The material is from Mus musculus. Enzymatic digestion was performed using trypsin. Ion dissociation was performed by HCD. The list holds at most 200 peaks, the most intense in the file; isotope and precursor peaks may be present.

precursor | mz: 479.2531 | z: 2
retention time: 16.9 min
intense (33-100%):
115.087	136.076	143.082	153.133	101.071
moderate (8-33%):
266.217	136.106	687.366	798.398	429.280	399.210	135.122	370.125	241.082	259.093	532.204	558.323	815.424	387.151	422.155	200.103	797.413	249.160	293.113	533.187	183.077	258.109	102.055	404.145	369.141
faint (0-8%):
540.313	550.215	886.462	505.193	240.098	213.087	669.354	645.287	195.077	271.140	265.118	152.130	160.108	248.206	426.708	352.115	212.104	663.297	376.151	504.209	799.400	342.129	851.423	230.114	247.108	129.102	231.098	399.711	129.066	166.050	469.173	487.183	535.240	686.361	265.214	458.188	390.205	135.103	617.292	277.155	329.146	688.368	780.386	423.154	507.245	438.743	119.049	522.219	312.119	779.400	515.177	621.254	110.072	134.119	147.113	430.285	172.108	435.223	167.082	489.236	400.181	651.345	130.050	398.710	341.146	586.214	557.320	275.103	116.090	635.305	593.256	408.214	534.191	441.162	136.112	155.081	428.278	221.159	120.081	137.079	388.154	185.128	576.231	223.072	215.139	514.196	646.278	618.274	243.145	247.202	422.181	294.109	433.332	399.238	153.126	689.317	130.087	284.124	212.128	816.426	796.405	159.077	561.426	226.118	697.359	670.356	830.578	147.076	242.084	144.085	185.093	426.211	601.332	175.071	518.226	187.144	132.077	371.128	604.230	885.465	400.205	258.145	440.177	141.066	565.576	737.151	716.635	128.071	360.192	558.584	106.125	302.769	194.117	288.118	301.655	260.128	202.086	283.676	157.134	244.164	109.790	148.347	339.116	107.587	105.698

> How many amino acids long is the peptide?
Number of residues: 8.

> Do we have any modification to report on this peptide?
Yes; a heavy SILAC label on K8.

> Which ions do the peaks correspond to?
153.133 (y1 +K(+6.02)) | 266.217 (y2 +I) | 429.280 (y3 +Y) | 558.323 (y4 +E) | 687.366 (y5 +E) | 815.424 (y6 +Q) | 408.214 (y6^2) | 886.462 (y7 +A) | 143.082 (b2 +AA) | 271.140 (b3 +Q) | 400.181 (b4 +E) | 135.122 (y1-H2O) | 136.106 (y1-NH3) | 248.206 (y2-H2O) | 540.313 (y4-H2O) | 669.354 (y5-H2O) | 797.413 (y6-H2O) | 798.398 (y6-NH3) | 399.210 (y6-H2O^2) | 435.223 (y7-NH3^2) | 115.087 (a2) | 243.145 (a3) | 172.108 (internal AQ-CO) | 200.103 (internal AQ) | 230.114 (internal QE-CO) | 231.098 (internal EE-CO) | 240.098 (internal QE-H2O) | 241.082 (internal EE-H2O) | 249.160 (internal YI-CO) | 258.109 (internal QE) | 259.093 (internal EE) | 265.118 (internal EY-CO) | 275.103 (internal EY-H2O) | 277.155 (internal YI) | 293.113 (internal EY) | 329.146 (internal AQE) | 369.141 (internal QEE-H2O) | 387.151 (internal QEE) | 404.145 (internal EEY-H2O) | 422.155 (internal EEY) | 458.188 (internal AQEE) | 535.240 (internal EEYI) | 550.215 (internal QEEY) | 101.071 (immonium Q) | 102.055 (immonium E) | 136.076 (immonium Y) | 116.090 (a2 isotope) | 137.079 (immonium Y isotope) | 144.085 (b2 isotope) | 242.084 (internal EE-H2O isotope) | 388.154 (internal QEE isotope) | 399.711 (y6-H2O^2 isotope) | 423.154 (internal EEY isotope) | 430.285 (y3 isotope) | 670.356 (y5-H2O isotope) | 688.368 (y5 isotope) | 799.400 (y6-NH3 isotope) | 816.426 (y6 isotope)

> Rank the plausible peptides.
AAQEEYIK(+6.02), firm